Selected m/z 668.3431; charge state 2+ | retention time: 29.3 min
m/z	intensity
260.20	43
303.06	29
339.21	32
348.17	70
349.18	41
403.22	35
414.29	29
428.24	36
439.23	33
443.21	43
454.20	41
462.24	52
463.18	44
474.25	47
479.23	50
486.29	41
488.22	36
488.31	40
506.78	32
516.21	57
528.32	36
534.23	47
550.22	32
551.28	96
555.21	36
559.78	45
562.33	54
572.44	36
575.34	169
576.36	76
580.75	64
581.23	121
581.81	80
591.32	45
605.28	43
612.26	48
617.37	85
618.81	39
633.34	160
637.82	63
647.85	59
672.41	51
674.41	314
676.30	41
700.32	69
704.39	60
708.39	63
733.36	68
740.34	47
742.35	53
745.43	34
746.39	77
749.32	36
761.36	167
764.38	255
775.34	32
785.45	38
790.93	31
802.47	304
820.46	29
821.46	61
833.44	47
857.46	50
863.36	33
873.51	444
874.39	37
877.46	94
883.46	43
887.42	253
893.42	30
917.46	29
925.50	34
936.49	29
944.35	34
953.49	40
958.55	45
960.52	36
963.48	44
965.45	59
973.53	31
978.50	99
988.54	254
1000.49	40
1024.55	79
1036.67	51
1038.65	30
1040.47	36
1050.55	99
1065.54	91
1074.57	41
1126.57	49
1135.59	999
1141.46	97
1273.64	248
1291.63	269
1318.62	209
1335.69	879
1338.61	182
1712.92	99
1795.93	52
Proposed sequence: AEFDAQVSEVLK
Estimated confidence: near certain
Modified residues: none | Elemental formula: C59H94N14O21 | Intensity explained: 30% | Precursor neutral mass: 1334.672 Da | Residues whose order the peaks leave open: A1-F3, E9-V10, L11-K12
Marked peaks:
- 1335.69: p
- 873.51: y8
- 674.41: y6
- 802.47: y7
- 988.54: y9
- 575.34: y5
- 761.36: b7
- 733.36: a7
- 516.21: b5-18
- 559.78: y10-17^2
- 463.18: b4
- 260.20: y2
- 488.31: y4
- 785.45: y7-17

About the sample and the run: The origin of the sample is Phytophthora nicotianae. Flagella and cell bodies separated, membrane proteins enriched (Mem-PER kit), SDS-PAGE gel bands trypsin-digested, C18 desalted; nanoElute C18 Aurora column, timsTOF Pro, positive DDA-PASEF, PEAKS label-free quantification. Sample conditions: material: zoospore flagella membrane fraction; time: zoospore stage; medium: V8 liquid medium, then 2% water agar for 7 days, zoospores released in water; extract: membrane-enriched (Mem-PER), SDS-PAGE gel band in-gel tryptic digest. Enzyme used for proteolysis: trypsin. The instrument was timsTOF Pro.